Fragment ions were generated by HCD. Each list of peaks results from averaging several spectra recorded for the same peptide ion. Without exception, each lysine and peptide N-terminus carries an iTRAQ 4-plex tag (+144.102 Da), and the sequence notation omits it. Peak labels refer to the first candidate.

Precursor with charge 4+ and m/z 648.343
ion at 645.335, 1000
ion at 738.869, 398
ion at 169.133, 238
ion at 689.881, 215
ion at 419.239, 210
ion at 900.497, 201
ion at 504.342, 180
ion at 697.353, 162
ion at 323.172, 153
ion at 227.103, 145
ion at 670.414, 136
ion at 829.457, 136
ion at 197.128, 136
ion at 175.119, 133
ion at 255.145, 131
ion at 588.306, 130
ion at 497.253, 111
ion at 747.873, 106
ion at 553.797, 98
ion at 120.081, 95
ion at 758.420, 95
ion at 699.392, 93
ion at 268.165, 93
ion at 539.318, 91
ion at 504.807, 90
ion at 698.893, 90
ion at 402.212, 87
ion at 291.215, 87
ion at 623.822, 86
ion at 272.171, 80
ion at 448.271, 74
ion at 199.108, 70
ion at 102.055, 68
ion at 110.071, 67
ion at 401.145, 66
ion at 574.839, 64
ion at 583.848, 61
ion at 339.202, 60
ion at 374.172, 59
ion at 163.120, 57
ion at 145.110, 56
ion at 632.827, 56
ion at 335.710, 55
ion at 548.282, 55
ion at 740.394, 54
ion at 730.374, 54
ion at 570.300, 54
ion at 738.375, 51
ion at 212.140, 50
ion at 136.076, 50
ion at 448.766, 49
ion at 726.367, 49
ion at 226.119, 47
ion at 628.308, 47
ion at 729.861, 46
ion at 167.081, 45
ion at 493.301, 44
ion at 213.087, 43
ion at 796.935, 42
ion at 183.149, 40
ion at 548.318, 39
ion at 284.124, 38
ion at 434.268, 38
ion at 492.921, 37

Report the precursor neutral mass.
The expression (m/z − 1.00728) × 4 evaluates to 2589.343 Da.

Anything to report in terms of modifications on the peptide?
Yes, this peptide has phosphorylation on S4.

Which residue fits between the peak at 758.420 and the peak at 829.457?
The observed gap, 71.037, agrees with the residue mass of alanine (A), 71.037.

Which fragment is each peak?
175.12: y1 +R, 272.17: y2 +P, 419.24: y3 +F, 548.28: y4 +E, 645.34: y5 +P, 323.17: y5²⁺, 758.42: y6 +L, 829.46: y7 +A, 900.50: y8 +A, 504.34: b2 +SK, 497.25: b6²⁺, 553.80: b7²⁺ +L, 632.83: b9²⁺ +SA, 697.35: b10²⁺ +E, 747.87: b11²⁺ +T, 255.15: y2-NH3, 402.21: y3-NH3, 628.31: y5-NH3, 670.41: b4-H3PO4, 335.71: b4-H3PO4²⁺, 448.27: b6-H3PO4²⁺, 504.81: b7-H3PO4²⁺, 548.32: b8-H3PO4²⁺, 588.31: b8-H2O²⁺, 583.85: b9-H3PO4²⁺, 623.82: b9-H2O²⁺, 698.89: b11-H3PO4²⁺, 738.87: b11-H2O²⁺, 169.13: int(PV-CO), 197.13: int(PV), 199.11: int(TP), 226.12: int(PQ), 227.10: int(PE), 268.17: int(PVA), 339.20: int(PQL), 374.17: int(PEF), 102.06: imm E, 120.08: imm F, 145.11: cleaved tag, 448.77: b6-H3PO4²⁺+i, 699.39: b11-H3PO4²⁺+i

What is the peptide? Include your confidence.
SKPS(ph)PQLSAETPVAALPEFPR (98%)

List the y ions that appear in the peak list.
y1, y2, y3, y4, y5, y6, y7 and y8.